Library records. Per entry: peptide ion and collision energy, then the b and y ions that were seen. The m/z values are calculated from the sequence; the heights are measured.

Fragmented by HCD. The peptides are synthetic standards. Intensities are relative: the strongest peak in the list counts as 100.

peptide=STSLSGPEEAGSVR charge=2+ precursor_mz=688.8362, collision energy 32
```
175.119 / 4 y1
189.087 / 9 b2
274.187 / 2 y2
276.119 / 9 b3
389.203 / 2 b4
418.241 / 8 y4
422.712 / 11 y8(2+)
451.222 / 4 y9(2+)
476.235 / 3 b5
489.278 / 13 y5
494.738 / 4 y10(2+)
533.257 / 1 b6
551.280 / 2 y11(2+)
594.796 / 1 y12(2+)
618.321 / 10 y6
747.363 / 4 y7
844.416 / 45 y8
901.437 / 75 y9
988.469 / 100 y10
1101.553 / 9 y11
1188.585 / 14 y12
```

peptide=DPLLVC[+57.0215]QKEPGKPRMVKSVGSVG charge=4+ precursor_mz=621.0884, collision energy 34
```
175.108 / 34 y2
213.087 / 96 b2
262.140 / 3 y3
319.161 / 3 y4
326.171 / 100 b3
418.230 / 2 y5
439.255 / 25 b4
466.934 / 3 y14(3+)
488.262 / 2 b13(3+)
505.262 / 4 y6
538.324 / 8 b5
540.296 / 6 b14(3+)
558.813 / 6 y11(2+)
583.976 / 3 b15(3+)
633.357 / 6 y7
648.677 / 37 y18(3+)
681.699 / 46 y19(3+)
688.708 / 3 b18(3+)
698.354 / 4 b6
699.898 / 66 y14(2+)
719.394 / 50 y20(3+)
757.089 / 25 y21(3+)
764.419 / 16 y15(2+)
828.467 / 15 y16(2+)
863.466 / 5 y9
892.496 / 10 y17(2+)
972.511 / 13 y18(2+)
```

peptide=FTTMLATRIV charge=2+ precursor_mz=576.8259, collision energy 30
```
118.086 / 3 y1
231.170 / 5 y2
249.123 / 31 b2
336.724 / 3 y6(2+)
350.171 / 14 b3
387.271 / 9 y3
402.244 / 3 y7(2+)
461.744 / 6 b8(2+)
481.212 / 5 b4
488.319 / 33 y4
518.286 / 1 b9(2+)
559.356 / 100 y5
594.296 / 1 b5
672.440 / 97 y6
803.481 / 45 y7
904.528 / 75 y8
922.482 / 7 b8
1005.576 / 12 y9
1035.566 / 1 b9
```